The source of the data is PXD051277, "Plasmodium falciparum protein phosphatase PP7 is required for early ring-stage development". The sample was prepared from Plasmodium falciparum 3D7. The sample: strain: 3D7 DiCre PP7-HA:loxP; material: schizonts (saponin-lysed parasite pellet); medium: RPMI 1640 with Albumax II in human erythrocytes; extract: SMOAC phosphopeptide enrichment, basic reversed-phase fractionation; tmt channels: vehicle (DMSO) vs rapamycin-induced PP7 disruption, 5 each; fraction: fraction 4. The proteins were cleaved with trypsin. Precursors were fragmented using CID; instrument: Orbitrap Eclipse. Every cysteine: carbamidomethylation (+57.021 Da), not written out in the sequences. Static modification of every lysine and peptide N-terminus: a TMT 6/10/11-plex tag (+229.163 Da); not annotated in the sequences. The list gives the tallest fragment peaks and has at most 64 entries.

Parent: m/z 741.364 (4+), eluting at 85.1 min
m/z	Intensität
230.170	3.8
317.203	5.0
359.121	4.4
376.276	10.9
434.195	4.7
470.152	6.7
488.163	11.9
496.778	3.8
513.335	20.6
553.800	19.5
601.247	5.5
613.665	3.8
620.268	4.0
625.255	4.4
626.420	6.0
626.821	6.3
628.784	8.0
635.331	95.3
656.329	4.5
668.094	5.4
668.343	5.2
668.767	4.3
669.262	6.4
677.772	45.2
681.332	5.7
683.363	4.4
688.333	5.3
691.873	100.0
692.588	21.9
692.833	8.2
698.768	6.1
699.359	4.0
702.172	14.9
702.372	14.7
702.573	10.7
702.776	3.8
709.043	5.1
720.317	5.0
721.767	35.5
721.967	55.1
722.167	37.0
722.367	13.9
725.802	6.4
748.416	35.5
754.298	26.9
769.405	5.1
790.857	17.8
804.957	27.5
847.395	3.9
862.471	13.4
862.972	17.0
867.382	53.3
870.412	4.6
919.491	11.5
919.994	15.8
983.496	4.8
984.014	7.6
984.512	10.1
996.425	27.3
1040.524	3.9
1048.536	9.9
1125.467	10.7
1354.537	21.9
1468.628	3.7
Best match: S(+79.97)NNEIEENDIILYNDNHIHK
Reliability: very strong, 99%
PTMs: phosphorylation on S1 | Calculated mass: 2961.4275 Da | Cleavages seen: 15 of 19 | Source protein: Intron-binding protein aquarius, putative (PF3D7_1352700, Q8IDH3) | Protein positions: 1086-1105 | Species: Plasmodium falciparum | Observed mass: 2961.427 Da
Ions assigned: 230.170 is whole tag, 359.121 is internal END, 376.276 is y1, 488.163 is internal EEND, 496.778 is y6++, 513.335 is y2, 553.800 is y7++, 625.255 is b3, 626.420 is y3, 626.821 is y8-NH3++, 635.331 is y8++, 683.363 is y9-NH3++, 691.873 is y9++, 699.359 is y15+++, 748.416 is y10++, 754.298 is b4, 769.405 is b5-H3PO4, 804.957 is y11++, 862.471 is y12++, 862.972 is y12++ iso1, 867.382 is b5, 919.491 is y13++, 919.994 is y13++ iso1, 984.014 is y14++, 984.512 is y14++ iso1, 996.425 is b6, 1048.536 is y15++, 1125.467 is b7, 1354.537 is b9